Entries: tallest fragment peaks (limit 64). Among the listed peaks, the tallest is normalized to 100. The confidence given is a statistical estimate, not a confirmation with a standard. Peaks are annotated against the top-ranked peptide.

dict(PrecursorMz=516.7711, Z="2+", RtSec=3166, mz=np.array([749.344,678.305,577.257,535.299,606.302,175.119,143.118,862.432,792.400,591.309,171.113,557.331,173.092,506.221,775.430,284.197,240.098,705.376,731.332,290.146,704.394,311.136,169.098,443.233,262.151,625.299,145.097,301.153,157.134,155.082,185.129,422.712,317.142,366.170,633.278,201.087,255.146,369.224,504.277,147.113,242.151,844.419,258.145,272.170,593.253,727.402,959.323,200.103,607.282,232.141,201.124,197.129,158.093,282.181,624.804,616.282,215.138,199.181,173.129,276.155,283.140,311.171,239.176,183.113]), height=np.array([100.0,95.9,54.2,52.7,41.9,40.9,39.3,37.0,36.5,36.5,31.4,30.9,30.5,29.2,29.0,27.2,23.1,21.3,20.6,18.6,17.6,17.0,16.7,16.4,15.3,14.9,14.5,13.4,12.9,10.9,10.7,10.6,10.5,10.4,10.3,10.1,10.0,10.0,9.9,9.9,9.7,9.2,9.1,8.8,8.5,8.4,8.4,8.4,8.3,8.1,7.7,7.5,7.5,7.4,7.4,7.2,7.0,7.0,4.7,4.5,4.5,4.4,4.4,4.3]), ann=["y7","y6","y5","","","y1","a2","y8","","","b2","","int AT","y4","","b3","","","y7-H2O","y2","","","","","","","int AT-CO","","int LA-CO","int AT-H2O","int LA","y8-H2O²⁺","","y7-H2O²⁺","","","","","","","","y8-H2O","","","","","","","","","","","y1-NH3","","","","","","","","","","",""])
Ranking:
  GLLATASEDR, 99%
PTMs: none
Elemental formula: C42H73N13O17
Mass error: +2.8 ppm
Share of listed intensity explained: 50%
Bonds covered: 7 of 9
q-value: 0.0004
From protein: tRNA (34-2'-O)-methyltransferase regulator WDR6 (Wdr6, Q5XFW6)
Taxon: Rattus norvegicus

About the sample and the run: The sample was taken from Rattus norvegicus. Experimental condition: material: beta cell line (insulinoma cells); extract: anti-FLAG co-immunoprecipitate, on-bead tryptic digest. Proteolysis: trypsin. Acquired on Q Exactive with HCD.